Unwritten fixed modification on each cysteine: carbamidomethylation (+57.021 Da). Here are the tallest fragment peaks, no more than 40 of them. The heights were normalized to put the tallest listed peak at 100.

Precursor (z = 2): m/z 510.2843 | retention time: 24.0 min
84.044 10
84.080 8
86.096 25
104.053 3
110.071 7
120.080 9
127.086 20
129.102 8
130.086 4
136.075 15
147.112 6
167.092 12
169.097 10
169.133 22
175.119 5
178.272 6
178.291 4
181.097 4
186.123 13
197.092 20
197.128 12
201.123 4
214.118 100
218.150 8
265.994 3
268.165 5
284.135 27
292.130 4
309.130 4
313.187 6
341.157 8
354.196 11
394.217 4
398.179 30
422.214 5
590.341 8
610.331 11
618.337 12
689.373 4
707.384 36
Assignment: VNVPVIGGHAG
Confidence in the match: 0.99
Modifications: none
Chemical formula: C45H74N14O13
Calculated monoisotopic mass: 1018.5560 Da
Mass error: -1.9 ppm
Share of listed intensity explained: 64%
Source protein: Malate dehydrogenase, mitochondrial (MDH2, P40926)
Observed mass: 1018.554 Da
Identified fragments: 284.14 (y3), 341.16 (y4), 398.18 (y5), 610.33 (y7), 707.38 (y8), 354.20 (y8^2+), 214.12 (b2), 313.19 (b3), 197.09 (b2-17), 186.12 (a2), 169.13 (int. VP-28), 197.13 (int. VP), 86.10 (Imm-L/I), 110.07 (Imm-H)

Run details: In terms of species, the sample is from Homo sapiens. The study asks how leader and follower cell subpopulations, isolated from a collectively invading cancer cell population by image-guided selection (SaGA), communicate during cooperative invasion. Conditioned media from the two subpopulations were compared by label-free proteomics to define differences in their secreted proteins. The sample: material: conditioned medium; strain: leader subpopulation. Enzymatic digestion was performed using trypsin. Instrument: Thermo Orbitrap Fusion Lumos Tribrid, HCD.